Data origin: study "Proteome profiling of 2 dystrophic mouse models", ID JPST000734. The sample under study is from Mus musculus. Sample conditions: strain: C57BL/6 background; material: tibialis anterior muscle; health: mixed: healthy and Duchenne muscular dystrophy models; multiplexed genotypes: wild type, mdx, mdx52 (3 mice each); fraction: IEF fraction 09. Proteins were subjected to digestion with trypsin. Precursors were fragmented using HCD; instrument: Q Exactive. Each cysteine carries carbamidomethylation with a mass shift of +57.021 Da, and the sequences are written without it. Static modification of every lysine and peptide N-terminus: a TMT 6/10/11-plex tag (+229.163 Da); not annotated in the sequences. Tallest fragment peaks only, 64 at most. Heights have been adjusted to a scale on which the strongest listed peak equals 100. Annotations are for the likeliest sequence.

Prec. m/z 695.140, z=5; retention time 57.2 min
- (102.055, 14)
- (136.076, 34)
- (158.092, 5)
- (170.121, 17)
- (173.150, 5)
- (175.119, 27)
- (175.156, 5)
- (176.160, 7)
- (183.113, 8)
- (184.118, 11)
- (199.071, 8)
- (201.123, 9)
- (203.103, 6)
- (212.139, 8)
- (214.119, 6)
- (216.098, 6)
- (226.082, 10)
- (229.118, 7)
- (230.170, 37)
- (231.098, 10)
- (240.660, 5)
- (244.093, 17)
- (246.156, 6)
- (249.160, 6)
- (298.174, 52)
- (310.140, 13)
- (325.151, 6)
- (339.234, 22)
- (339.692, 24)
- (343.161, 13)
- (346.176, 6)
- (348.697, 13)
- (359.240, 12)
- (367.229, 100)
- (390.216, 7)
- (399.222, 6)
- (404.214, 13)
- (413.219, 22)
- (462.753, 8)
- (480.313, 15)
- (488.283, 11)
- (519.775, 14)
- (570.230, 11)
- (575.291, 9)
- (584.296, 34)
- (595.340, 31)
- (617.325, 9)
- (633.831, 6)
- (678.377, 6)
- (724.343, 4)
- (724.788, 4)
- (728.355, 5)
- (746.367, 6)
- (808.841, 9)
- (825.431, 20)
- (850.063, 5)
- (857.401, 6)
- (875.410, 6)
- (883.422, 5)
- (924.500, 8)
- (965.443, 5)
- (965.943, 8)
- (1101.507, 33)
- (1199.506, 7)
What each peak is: y1 at 175.119 | y2 at 246.156 | y3 at 359.240 | y4 at 488.283 | y5 at 617.325 | y6 at 746.367 | y7 at 875.410 | y9²⁺ at 570.230 | y14²⁺ at 808.841 | y17²⁺ at 965.443 | b1 at 367.229 | b1²⁺ at 184.118 | b2 at 480.313 | b2²⁺ at 240.660 | b3 at 595.340 | b3²⁺ at 298.174 | b4²⁺ at 348.697 | b5 at 825.431 | b5²⁺ at 413.219 | b6 at 924.500 | b6²⁺ at 462.753 | b7²⁺ at 519.775 | b8²⁺ at 584.296 | b9²⁺ at 633.831 | y1-NH3 at 158.092 | y6-H2O at 728.355 | y7-H2O at 857.401 | b4-H2O at 678.377 | b4-H2O²⁺ at 339.692 | b5-H2O²⁺ at 404.214 | b8-H2O²⁺ at 575.291 | a1 at 339.234 | int(IS-H2O) at 183.113 | int(IS) at 201.123 | int(TE-CO) at 203.103 | int(VN) at 214.119 | int(NE-CO) at 216.098 | int(NE-H2O) at 226.082 | int(LD) at 229.118 | int(TE) at 231.098 | int(NE) at 244.093 | int(PPD) at 310.140 | int(EVN-H2O) at 325.151 | int(EVN) at 343.161 | immonium E at 102.055 | immonium Y at 136.076 | intact tag at 230.170 | y17²⁺ M+1 at 965.943
Proposed sequence: HLDTEVNEVYISLLPAPPDPEEEEEIAR + a calcium ion in place of two protons (+37.947 Da) (site open) - 0.90
Protein: Heat shock protein beta-2 (Hspb2, Q99PR8) | Location: 152-179 | Taxon: Mus musculus